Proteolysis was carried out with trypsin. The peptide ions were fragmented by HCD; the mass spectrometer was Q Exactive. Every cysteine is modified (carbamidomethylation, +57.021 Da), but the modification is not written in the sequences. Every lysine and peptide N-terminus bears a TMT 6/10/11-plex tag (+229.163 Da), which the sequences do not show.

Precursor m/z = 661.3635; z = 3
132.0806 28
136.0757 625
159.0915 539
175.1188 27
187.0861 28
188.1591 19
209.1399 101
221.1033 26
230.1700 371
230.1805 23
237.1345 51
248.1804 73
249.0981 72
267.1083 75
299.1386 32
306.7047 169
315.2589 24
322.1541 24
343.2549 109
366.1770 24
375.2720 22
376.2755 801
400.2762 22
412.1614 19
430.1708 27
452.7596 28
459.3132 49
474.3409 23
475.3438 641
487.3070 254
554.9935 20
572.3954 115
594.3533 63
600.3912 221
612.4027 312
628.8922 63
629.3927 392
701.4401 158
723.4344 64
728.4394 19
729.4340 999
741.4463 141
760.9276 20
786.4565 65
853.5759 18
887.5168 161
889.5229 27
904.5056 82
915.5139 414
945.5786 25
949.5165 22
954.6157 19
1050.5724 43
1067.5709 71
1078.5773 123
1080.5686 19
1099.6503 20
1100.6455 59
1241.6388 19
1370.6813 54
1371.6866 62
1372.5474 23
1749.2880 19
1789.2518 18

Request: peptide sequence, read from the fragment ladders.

For the precursor at m/z 661.3635 in charge state 3+, the neutral mass is 1981.069 Da.

y ions read from the C-terminal end; the starting point is water plus a proton (19.018):
y1 376.2755: +357.2577 = K(+229.16)
y2 475.3438: +99.0683 = V
y3 612.4027: +137.0589 = H
y4 741.4463: +129.0436 = E
y5 904.5056: +163.0593 = Y
y6 1067.5709: +163.0653 = Y
Taking the last y ion from MH+ leaves 914.51 = a gap of unknown composition

b series, read from the N-terminus, starting from a proton (1.007):
b1 343.2549: +342.2476 = L/I with the terminal +229.16
b2 400.2762: +57.0213 = G
b3 487.3070: +87.0308 = S
b4 600.3912: +113.0842 = L/I
b5 729.4340: +129.0428 = E
b6 915.5139: +186.0799 = W
b7 1078.5773: +163.0634 = Y
b8 1241.6388: +163.0615 = Y
b9 1370.6813: +129.0425 = E
Remaining mass between the last b ion and MH+ - H2O: 593.38 = a gap of unknown composition

The peptide assignment is IGSLEWYYEHVK, for which the calculated mass is 1981.071 Da. Telling L from I takes more than these masses.

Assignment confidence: 99%
Fragment matches:
y1+	376.2755
y2+	475.3438
y3+	612.4027
y3++	306.7047
y4+	741.4463
y5+	904.5056
y5++	452.7596
y6+	1067.5709
b1+	343.2549
b2+	400.2762
b3+	487.3070
b4+	600.3912
b5+	729.4340
b6+	915.5139
b7+	1078.5773
b8+	1241.6388
b9+	1370.6813
y4-H2O+	723.4344
a1+	315.2589
a3+	459.3132
a4+	572.3954
a5+	701.4401
a6+	887.5168
int. HV-CO	209.1399
int. HV	237.1345
int. EH-H2O	249.0981
int. EH	267.1083
int. EHV	366.1770
int. YEH-H2O	412.1614
int. YEH	430.1708
imm Y	136.0757
imm W	159.0915
tag ion	230.1700
b9+ isotope	1371.6866